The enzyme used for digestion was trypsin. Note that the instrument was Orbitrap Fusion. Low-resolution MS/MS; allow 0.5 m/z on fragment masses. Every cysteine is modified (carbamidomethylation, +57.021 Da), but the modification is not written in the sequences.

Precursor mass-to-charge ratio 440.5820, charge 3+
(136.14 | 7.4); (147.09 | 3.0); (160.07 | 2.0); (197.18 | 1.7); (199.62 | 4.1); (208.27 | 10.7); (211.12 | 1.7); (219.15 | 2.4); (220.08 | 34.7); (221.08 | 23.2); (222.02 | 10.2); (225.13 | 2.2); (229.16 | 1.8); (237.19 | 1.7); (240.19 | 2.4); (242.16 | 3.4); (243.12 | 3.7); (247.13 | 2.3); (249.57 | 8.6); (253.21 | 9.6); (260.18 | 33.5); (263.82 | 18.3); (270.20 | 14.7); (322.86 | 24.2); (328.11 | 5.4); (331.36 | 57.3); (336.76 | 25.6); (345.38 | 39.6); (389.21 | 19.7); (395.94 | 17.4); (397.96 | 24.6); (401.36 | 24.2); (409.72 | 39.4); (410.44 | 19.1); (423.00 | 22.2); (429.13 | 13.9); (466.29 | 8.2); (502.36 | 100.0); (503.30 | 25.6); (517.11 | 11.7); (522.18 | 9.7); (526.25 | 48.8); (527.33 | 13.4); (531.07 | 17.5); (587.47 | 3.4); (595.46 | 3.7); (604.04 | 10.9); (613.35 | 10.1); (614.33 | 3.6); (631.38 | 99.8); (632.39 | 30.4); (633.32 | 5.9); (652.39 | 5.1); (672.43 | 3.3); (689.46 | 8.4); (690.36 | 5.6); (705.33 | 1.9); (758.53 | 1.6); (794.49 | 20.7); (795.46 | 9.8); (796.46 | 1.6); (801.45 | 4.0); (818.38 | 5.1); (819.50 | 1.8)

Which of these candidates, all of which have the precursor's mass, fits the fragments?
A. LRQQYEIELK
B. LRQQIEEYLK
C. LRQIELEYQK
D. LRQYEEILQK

LRQQYEIELK (A). Matches (b and y ions) = 19 for A, 12 for B, 8 for C and 12 for D.

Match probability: 0.99
Assigned peaks: Y immonium 136.14, y1 147.09, b3²⁺ 199.62, y2-NH3 243.12, b2-NH3 253.21, y2 260.18, b4²⁺ 263.82, b2 270.20, b5²⁺ 345.38, y3 389.21, y6²⁺ 397.96, b6²⁺ 409.72, b7²⁺ 466.29, y4 502.36, y4 M+1 503.30, b4 or y8²⁺ 526.25, b8²⁺ 531.07, b9²⁺ 587.47, y9²⁺ 604.04, y5-H2O 613.35, y5 631.38, y5 M+1 632.39, b5-NH3 672.43, b5 689.46, y6 794.49, y6 M+1 795.46, b6-NH3 801.45, b6 818.38, b6 M+1 819.50